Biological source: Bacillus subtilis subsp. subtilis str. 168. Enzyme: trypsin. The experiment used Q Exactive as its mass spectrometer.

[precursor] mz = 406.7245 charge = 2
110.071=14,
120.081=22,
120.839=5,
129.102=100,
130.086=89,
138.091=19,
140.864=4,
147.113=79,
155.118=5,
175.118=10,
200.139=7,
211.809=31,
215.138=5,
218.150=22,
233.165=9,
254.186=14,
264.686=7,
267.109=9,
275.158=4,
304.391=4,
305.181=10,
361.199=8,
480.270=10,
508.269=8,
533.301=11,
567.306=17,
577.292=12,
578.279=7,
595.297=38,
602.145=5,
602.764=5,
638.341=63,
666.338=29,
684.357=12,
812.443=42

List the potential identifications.
RFGFSAK (90%)

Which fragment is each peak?
m/z 120.081: imm F
m/z 129.102: y1-18
m/z 130.086: y1-17
m/z 147.113: y1
m/z 200.139: y2-18
m/z 218.150: y2
m/z 305.181: y3
m/z 361.199: b3
m/z 480.270: a4
m/z 508.269: b4
m/z 567.306: a5
m/z 577.292: b5-18
m/z 578.279: b5-17
m/z 595.297: b5
m/z 638.341: y6-18
m/z 666.338: b6
m/z 812.443: parent

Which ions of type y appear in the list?
y1, y2 and y3.